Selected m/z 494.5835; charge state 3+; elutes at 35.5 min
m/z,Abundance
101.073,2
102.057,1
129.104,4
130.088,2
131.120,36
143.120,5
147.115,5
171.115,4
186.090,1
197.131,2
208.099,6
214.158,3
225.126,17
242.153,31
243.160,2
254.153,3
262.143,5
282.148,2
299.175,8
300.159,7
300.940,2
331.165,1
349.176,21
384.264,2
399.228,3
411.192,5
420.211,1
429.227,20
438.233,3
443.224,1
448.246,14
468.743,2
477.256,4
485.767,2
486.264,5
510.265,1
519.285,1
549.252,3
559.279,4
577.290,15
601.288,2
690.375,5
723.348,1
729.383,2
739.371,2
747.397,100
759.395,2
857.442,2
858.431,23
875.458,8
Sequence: QSHLEQPLEMNR - 90%
Modifications: none
Calculated mass: 1480.7093 Da
Mass error: +13.1 ppm
Intensity explained: 3%
Measured neutral mass: 1480.729 Da
Residues the ladder does not order: Q1-Q6, P7-L8, M10-R12
Fragment matches: 420.211 y(3); 549.252 y(4); 759.395 y(6); 723.348 b(6); 101.073 a(1); 102.057 imm(E)

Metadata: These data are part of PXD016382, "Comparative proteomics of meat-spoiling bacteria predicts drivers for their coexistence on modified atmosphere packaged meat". Sample conditions: material: bacterial cells; medium: meat simulation medium; time: exponential growth phase. The protease here was trypsin. Tandem mass spectra were obtained on Q Exactive HF-X by means of HCD fragmentation.